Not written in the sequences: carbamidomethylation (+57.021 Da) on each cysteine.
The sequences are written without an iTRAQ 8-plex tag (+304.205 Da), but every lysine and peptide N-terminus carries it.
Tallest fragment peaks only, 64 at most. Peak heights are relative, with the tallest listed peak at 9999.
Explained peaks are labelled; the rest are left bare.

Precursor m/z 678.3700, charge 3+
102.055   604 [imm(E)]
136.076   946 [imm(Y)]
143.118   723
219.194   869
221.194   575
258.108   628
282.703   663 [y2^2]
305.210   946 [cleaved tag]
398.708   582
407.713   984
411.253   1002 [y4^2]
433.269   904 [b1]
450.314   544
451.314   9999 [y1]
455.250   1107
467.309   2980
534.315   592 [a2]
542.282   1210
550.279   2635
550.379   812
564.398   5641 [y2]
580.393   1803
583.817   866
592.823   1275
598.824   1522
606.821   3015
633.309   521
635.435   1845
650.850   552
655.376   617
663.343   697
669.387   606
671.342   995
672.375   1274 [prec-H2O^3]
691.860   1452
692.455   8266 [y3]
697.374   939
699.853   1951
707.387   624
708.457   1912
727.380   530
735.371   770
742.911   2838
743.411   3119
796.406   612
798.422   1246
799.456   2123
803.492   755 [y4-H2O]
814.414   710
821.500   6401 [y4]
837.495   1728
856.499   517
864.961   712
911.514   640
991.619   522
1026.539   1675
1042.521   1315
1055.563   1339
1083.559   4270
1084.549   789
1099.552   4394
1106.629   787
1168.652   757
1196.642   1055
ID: QELQYM[+15.9949]VEQLK
Confidence in the match: 0.98
Precursor mass error: -11.9 ppm | Taxon: Phaeodactylum tricornutum | Precursor neutral mass: 2032.088 Da | Peptide ends: one end was not made by the enzyme | Residues the ladder does not order: E2-V7

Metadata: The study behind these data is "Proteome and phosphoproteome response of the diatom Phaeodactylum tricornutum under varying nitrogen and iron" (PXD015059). This one is from Phaeodactylum tricornutum. Sample conditions: material: cells. Cleavage enzyme: trypsin. The spectra were recorded on LTQ Orbitrap Velos.